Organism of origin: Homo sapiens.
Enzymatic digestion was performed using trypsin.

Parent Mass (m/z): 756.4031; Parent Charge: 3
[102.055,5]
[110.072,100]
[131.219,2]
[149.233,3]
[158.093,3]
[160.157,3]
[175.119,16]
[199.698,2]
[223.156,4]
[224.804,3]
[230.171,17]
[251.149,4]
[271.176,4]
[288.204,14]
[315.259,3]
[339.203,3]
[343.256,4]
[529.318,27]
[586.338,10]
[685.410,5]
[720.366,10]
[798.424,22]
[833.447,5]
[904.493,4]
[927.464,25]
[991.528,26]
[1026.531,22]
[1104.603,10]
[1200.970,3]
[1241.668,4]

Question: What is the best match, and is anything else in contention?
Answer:
1. (tmt)-LADGPDEVHLSAIATMELR [99%]

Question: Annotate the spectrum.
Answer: imm(H) 110.07, b3 529.32, y9 991.53, b7 927.46, b8 1026.53, b6 798.42, intact tag 230.17, y1 175.12, y2 288.20, y10 1104.60, y6 720.37, b4 586.34, y7 833.45, imm(E) 102.06, y8 904.49, b1 343.26, y11 1241.67, y2-NH3 271.18, internal-HL-CO 223.16, internal-HL 251.15, y1-NH3 158.09, a1 315.26

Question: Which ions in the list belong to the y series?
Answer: y1, y2, y6, y7, y8, y9, y10 and y11.

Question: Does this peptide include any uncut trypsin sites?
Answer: None.

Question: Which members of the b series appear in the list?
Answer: b1, b3, b4, b6, b7 and b8.

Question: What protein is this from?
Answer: Acyl-CoA dehydrogenase family member 11 (ACAD11, Q709F0), residues 752 to 770.